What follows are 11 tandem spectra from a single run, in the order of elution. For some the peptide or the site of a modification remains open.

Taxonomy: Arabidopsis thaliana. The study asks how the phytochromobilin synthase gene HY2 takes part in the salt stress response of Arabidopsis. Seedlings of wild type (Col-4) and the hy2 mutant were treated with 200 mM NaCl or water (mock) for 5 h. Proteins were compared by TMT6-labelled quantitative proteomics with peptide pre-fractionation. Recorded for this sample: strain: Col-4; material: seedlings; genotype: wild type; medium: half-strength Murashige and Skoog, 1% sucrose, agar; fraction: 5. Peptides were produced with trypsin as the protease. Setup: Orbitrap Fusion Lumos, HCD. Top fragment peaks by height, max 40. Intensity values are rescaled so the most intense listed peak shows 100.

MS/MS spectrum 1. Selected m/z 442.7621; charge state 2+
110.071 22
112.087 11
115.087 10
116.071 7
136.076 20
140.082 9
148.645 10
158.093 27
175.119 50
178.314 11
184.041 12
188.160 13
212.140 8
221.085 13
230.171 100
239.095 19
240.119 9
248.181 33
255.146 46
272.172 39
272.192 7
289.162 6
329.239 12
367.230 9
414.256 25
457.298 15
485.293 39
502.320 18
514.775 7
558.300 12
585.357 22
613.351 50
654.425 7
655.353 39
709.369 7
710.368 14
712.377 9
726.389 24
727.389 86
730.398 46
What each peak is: no assignments
Likeliest peptide: no confident match

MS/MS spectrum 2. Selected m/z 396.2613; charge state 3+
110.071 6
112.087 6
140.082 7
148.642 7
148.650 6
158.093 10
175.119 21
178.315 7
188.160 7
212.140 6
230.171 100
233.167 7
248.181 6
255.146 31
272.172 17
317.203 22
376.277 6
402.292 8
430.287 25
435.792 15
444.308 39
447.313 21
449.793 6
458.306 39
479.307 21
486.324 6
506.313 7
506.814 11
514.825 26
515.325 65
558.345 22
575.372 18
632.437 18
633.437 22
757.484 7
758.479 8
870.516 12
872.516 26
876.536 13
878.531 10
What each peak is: 175.119 = y1, 272.172 = y2, 757.484 = y5, 435.792 = y6(2+), 317.203 = b1, 430.287 = b2, 458.306 = b5(2+), 158.093 = y1-17, 255.146 = y2-17, 449.793 = b5-17(2+), 402.292 = a2, 486.324 = K[TMT6plex]AG internal, 112.087 = R-17 immonium, 230.171 = intact tag
Likeliest peptide: [TMT6plex]-SIK[TMT6plex]AGPR 0.55

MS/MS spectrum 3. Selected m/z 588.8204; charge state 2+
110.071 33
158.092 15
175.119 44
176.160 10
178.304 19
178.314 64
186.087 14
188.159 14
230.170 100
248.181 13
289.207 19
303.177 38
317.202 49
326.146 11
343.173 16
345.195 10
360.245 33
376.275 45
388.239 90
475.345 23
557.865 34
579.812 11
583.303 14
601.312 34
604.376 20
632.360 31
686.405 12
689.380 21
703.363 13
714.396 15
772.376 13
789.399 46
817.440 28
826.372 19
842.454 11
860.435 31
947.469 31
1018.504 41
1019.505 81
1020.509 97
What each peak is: 175.119 = y1, 789.399 = y7, 860.435 = y8, 317.202 = b1, 388.239 = b2, 632.360 = b4, 689.380 = b5, 817.440 = b6, 158.092 = y1-17, 343.173 = y3-17, 772.376 = y7-17, 289.207 = a1, 360.245 = a2, 579.812 = prec-18(2+), 230.170 = intact tag
Likeliest peptide: [TMT6plex]-SAPFGQQGR 0.95

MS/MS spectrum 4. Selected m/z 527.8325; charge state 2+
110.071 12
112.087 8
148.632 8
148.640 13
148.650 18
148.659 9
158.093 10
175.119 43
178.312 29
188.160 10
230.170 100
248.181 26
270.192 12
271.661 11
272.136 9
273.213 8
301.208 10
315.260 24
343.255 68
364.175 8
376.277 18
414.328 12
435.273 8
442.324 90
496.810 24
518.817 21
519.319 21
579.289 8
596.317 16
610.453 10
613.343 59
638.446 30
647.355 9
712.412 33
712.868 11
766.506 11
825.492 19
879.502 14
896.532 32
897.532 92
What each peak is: 175.119 = y1, 613.343 = y5, 712.412 = y6, 343.255 = b1, 442.324 = b2, 638.446 = b4, 766.506 = b5, 158.093 = y1-17, 272.136 = y2-17, 596.317 = y5-17, 315.260 = a1, 414.328 = a2, 610.453 = a4, 519.319 = prec-17(2+), 112.087 = R-17 immonium, 230.170 = intact tag
Likeliest peptide: [TMT6plex]-LVPVQNR 0.85

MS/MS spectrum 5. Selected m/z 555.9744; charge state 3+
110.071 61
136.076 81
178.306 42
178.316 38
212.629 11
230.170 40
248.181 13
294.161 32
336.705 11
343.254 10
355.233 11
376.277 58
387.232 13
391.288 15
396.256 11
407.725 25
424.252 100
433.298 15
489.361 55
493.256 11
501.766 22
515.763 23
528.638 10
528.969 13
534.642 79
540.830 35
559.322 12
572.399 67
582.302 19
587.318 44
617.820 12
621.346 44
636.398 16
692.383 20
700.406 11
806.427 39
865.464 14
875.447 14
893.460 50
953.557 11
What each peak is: 376.277 = y1, 489.361 = y2, 636.398 = y3, 387.232 = y4(2+), 343.254 = b1, 621.346 = b3, 692.383 = b4, 806.427 = b5, 893.460 = b6, 515.763 = b7(2+), 572.399 = y3-64, 355.233 = y4-64(2+), 875.447 = b6-18, 865.464 = a6, 534.642 = prec-64(3+), 110.071 = H immonium, 136.076 = Y immonium, 230.170 = intact tag
Likeliest peptide: [TMT6plex]-LYDANSHM[Oxidation]LK[TMT6plex] 0.99

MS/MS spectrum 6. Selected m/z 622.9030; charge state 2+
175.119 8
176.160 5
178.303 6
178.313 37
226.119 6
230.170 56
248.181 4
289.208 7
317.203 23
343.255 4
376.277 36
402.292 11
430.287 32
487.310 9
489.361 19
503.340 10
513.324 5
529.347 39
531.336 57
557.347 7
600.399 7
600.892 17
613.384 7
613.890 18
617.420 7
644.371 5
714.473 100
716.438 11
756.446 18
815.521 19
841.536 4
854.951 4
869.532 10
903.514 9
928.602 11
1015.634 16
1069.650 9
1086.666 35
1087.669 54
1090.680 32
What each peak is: 376.277 = y1, 489.361 = y2, 617.420 = y3, 714.473 = y4, 815.521 = y5, 928.602 = y6, 317.203 = b1, 430.287 = b2, 531.336 = b3, 756.446 = b5, 869.532 = b6, 513.324 = b3-18, 289.208 = a1, 402.292 = a2, 503.340 = a3, 841.536 = a6, 226.119 = PQ internal, 230.170 = intact tag
Likeliest peptide: [TMT6plex]-SLTPQIK[TMT6plex] 0.95

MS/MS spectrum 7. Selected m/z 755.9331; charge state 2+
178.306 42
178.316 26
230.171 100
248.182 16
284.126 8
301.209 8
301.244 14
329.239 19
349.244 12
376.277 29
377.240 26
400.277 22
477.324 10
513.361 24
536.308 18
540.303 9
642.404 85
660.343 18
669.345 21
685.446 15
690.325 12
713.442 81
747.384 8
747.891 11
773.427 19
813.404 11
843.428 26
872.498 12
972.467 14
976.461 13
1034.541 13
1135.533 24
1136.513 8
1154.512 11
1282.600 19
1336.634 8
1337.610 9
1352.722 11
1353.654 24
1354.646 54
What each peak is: no assignments
Likeliest peptide: unknown
A peptide near this m/z would explain some peaks: [TMT6plex]-FYESGYC[Carbamidomethyl]K[TMT6plex], charge 2, m/z 756.38; its peaks: 376.277 = y1, 536.308 = y2, 540.303 = b2, 669.345 = b3, 843.428 = y5, 972.467 = y6, 976.461 = b6, 1135.533 = y7

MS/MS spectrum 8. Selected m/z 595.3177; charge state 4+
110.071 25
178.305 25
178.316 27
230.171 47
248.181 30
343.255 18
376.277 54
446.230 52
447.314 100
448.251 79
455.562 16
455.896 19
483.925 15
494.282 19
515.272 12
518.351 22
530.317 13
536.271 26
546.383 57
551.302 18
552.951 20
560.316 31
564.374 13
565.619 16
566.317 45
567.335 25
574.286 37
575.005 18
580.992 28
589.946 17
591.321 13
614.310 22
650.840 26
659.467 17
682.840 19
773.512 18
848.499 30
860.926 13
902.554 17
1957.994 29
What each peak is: no assignments
Likeliest peptide: not identified

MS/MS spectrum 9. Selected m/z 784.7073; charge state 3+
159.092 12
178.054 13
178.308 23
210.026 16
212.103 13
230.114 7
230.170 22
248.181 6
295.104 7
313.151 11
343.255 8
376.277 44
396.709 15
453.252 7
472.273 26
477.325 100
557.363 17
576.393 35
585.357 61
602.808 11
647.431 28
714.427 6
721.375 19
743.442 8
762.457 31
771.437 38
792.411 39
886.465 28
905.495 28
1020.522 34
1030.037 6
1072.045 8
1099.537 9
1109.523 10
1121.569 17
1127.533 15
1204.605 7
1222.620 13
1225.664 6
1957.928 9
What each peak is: no assignments
Likeliest peptide: unassigned

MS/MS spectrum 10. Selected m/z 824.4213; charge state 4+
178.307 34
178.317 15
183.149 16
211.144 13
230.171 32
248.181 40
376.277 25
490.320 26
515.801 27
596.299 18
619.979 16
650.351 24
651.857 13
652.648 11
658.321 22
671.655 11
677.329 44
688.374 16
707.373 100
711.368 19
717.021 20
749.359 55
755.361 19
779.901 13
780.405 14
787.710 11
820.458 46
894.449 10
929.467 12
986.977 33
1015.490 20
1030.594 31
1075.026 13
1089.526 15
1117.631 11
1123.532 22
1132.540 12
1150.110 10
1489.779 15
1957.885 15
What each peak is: no assignments
Likeliest peptide: no reliable match

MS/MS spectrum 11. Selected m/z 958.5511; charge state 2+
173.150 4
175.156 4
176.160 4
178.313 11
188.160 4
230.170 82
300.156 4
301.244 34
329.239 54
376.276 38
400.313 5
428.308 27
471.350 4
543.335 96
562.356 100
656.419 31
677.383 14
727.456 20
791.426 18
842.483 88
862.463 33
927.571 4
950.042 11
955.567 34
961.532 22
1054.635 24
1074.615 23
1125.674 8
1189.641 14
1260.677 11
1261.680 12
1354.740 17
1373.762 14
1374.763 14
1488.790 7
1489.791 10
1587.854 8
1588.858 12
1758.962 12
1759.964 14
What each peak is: no assignments
Likeliest peptide: not identified